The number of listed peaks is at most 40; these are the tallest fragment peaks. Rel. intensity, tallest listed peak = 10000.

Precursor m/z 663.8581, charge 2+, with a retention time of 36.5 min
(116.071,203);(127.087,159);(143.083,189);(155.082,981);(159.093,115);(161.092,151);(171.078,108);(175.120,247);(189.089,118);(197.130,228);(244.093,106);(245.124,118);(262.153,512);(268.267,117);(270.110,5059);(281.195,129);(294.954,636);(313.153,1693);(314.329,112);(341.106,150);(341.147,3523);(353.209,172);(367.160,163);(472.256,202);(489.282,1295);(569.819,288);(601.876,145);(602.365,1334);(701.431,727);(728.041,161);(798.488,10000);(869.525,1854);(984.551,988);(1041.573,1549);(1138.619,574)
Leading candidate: STPGDAPVINLSR - almost certain
Modified residues: none | Elemental formula: C56H95N17O20 | Calculated monoisotopic mass: 1325.6939 Da | Precursor mass error: +5.8 ppm | Explained intensity: 88% | Bond coverage: 10 of 12 | Taxon: Homo sapiens | Measured neutral mass: 1325.702 Da | Residues the ladder does not order: S1-T2, N10-L11
Matched peaks: 175.120 y1, 262.153 y2, 489.282 y4, 602.365 y5, 701.431 y6, 798.488 y7, 869.525 y8, 984.551 y9, 1041.573 y10, 1138.619 y11, 569.819 y11^2+, 189.089 b2, 245.124 y2-NH3, 472.256 y4-NH3, 171.078 b2-H2O, 161.092 a2, 127.087 internal PG-CO, 155.082 internal PG, 197.130 internal PV, 244.093 internal GDA, 270.110 internal PGD, 341.147 internal PGDA

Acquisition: The sample material stems from Homo sapiens. MS2 fragmentation method: HCD.